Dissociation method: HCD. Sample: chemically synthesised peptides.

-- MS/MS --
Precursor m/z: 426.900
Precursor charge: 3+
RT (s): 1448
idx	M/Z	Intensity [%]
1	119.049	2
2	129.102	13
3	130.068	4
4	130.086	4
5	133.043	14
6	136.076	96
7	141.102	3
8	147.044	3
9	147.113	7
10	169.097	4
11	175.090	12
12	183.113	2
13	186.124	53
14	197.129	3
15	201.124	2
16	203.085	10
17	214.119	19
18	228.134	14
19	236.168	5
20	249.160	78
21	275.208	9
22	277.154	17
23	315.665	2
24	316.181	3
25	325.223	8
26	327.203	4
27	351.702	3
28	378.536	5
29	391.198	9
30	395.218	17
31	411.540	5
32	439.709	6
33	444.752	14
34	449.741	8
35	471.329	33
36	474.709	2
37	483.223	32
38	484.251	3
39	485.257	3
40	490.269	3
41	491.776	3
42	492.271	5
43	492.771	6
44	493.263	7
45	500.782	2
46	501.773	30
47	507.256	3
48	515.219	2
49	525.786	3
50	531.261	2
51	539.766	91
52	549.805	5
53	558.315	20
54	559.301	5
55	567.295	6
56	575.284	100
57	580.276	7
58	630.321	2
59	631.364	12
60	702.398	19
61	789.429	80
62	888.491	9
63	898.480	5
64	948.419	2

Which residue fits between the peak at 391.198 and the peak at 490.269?
It works out to 99.071, which fits valine (V) (residue mass 99.068).

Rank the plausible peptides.
YLNVSAC[+57.0215]PVKK
Chance of being right: 0.99
Also possible: n/a

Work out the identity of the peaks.
y1+ 147.11; y2+ 275.21; y4+ 471.33; y4++ 236.17; y5+ 631.36; y5++ 316.18; y6+ 702.40; y6++ 351.70; y7+ 789.43; y7++ 395.22; y8+ 888.49; y8++ 444.75; y9++ 501.77; y10++ 558.32; b2+ 277.15; b3+ 391.20; b4+ 490.27; y1-H2O+ 129.10; y1-NH3+ 130.09; y9-H2O++ 492.77; y9-NH3++ 493.26; y10-NH3++ 549.81; b6-H2O+ 630.32; a2+ 249.16; internal-NV-CO 186.12; internal-PV 197.13; internal-NV 214.12; internal-LN 228.13; internal-PVK 325.22; internal-LNV 327.20; internal-C[+57.0215]PVK 485.26; imm(C(cam)) 133.04; imm(Y) 136.08

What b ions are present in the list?
b2, b3 and b4.

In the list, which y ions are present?
y1, y2, y4, y5, y6, y7, y8, y9 and y10.